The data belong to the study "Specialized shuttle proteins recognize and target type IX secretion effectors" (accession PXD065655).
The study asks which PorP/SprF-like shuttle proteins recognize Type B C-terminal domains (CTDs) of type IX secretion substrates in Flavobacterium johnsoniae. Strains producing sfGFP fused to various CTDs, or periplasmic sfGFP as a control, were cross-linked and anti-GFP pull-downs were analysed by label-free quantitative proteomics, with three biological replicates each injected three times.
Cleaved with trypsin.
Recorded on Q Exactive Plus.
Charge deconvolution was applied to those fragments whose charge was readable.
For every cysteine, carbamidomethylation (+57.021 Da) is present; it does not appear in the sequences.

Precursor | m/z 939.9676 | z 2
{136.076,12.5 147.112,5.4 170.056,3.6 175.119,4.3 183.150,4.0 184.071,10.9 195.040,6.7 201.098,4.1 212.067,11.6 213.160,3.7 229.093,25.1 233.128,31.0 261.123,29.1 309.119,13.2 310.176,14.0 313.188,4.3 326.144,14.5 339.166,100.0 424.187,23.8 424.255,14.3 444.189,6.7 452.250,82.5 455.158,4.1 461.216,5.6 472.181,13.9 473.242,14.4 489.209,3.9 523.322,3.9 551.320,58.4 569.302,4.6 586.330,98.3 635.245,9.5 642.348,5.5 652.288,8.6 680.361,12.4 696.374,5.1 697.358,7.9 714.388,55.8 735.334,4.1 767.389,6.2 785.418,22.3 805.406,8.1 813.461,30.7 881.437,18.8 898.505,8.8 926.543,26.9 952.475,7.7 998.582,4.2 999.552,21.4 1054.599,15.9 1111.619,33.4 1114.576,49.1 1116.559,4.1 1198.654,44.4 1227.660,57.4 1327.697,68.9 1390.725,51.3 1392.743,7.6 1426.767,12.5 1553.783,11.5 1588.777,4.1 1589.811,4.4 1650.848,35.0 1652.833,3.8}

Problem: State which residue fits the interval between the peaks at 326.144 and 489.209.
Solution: gap=163.065; residue=tyrosine (Y); residue mass=163.063

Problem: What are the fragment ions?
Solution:
m/z 147.112: y1
m/z 310.176: y2
m/z 473.242: y3
m/z 586.330: y4
m/z 714.388: y5
m/z 785.418: y6
m/z 898.505: y7
m/z 999.552: y8
m/z 1114.576: y9
m/z 1227.660: y10
m/z 1390.725: y11
m/z 1553.783: y12
m/z 1650.848: y13
m/z 229.093: b2
m/z 326.144: b3
m/z 489.209: b4
m/z 569.302: y4-NH3
m/z 697.358: y5-NH3
m/z 212.067: b2-NH3
m/z 309.119: b3-NH3
m/z 472.181: b4-NH3
m/z 635.245: b5-NH3
m/z 201.098: a2
m/z 461.216: a4
m/z 233.128: int PY-CO
m/z 261.123: int PY
m/z 313.188: int LAQ
m/z 424.187: int PYY
m/z 136.076: imm. Y

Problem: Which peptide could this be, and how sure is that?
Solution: NNPYYLDTLAQLYYK (0.99)